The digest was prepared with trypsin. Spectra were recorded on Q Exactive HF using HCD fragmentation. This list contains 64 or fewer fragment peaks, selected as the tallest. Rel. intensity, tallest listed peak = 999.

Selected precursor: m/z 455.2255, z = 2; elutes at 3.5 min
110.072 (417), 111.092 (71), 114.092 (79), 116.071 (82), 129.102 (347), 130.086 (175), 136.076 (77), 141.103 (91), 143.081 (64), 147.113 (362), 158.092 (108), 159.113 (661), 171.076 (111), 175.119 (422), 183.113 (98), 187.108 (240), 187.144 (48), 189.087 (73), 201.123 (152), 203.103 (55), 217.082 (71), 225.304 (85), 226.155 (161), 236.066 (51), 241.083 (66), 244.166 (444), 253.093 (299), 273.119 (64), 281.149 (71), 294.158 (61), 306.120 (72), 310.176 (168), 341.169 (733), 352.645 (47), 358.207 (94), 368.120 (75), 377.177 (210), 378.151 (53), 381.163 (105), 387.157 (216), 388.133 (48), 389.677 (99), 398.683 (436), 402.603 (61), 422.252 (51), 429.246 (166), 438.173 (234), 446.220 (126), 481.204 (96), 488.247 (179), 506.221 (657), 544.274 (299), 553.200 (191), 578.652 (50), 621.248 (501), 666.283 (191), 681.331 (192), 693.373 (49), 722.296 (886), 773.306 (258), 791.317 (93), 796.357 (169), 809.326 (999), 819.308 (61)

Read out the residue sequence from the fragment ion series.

The precursor has m/z 455.2255 and charge 2+, which gives a neutral mass of 908.436 Da.

Here is the y series, read from the C-terminus and starting from water plus a proton (19.018):
y1 147.113: +128.095 = K
y2 244.166: +97.053 = P
y3 358.207: +114.041 = N
y4 429.246: +71.039 = A
y5 544.274: +115.028 = D
y6 681.331: +137.057 = H
y7 796.357: +115.026 = D
What is left from the last y ion to MH+: 113.09 = L/I

In the b series, reading runs from the N-terminus and begins at a proton (1.007):
b? 481.204: +480.197 = a stretch of undetermined residues
b? 666.283: +185.079 = a gap that fits A + N, or G + Q (order open)
Last b ion to whole peptide (MH+, less water): 225.15 = a gap that fits K + P (order open)

IDHDANPK, calculated mass 908.435 Da, is the peptide that was matched. Note that the steps do not separate L from I.

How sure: 99%
Peak assignments: imm(H) (110.072), y1-18 (129.102), y1-17 (130.086), y1 (147.113), a2 (201.123), y2-18 (226.155), y2 (244.166), y6^2+ (341.169), y3 (358.207), DHD internal (368.120), y7-18^2+ (389.677), y7^2+ (398.683), y4 (429.246), HDAN internal (438.173), p-18^2+ (446.220), b4 (481.204), y5 (544.274), b6 (666.283), y6 (681.331), y7 (796.357)
Likely also present: VSTDESDR (2+, m/z 454.70): y1 (175.119), b2 (187.108), y3 (377.177), y4 (506.221), y5 (621.248), y6 (722.296), y7 (809.326)